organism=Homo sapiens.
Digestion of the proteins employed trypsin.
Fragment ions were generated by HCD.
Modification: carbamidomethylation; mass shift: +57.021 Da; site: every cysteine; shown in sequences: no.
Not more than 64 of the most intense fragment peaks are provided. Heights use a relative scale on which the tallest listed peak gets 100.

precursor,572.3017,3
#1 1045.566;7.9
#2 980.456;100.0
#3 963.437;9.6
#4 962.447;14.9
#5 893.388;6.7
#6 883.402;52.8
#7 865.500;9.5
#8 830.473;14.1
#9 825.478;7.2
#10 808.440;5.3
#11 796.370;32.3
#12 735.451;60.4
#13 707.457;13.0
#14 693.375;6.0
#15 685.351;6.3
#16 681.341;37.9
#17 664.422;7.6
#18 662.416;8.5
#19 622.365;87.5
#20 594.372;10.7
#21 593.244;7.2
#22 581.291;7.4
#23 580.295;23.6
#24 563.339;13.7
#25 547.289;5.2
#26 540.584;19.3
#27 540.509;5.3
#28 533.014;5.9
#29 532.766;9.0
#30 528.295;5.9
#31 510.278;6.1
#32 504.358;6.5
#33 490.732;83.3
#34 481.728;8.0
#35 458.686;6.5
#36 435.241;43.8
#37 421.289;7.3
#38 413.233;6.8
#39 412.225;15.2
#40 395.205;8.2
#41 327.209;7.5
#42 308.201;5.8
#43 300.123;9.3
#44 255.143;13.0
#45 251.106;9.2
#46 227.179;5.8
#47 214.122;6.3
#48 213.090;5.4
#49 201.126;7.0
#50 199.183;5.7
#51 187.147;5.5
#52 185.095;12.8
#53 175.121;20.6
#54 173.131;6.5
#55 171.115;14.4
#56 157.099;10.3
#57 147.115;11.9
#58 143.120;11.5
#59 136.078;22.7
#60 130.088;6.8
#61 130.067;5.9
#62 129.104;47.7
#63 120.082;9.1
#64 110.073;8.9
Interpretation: KDAPPLLPSDTGQGYR
Match probability: 0.99
Modified residues: none | Calculated monoisotopic mass: 1713.8686 Da | Mass error: +8.5 ppm | Intensity explained: 63% | Species: Homo sapiens
Identified fragments: {"980.456": "y9", "622.365": "b6", "490.732": "y9(2+)", "735.451": "b7", "883.402": "y8", "681.341": "y6", "796.370": "y7", "580.295": "y5", "136.078": "imm. Y", "175.121": "y1", "412.225": "b4", "962.447": "y9-H2O", "707.457": "a7", "255.143": "b5(2+)", "185.095": "int PS", "594.372": "a6", "157.099": "int PS-CO", "963.437": "y9-NH3", "300.123": "int PSD", "395.205": "y3", "481.728": "y9-H2O(2+)", "421.289": "int PPLL", "227.179": "int LL", "308.201": "int PPL", "199.183": "int LL-CO"}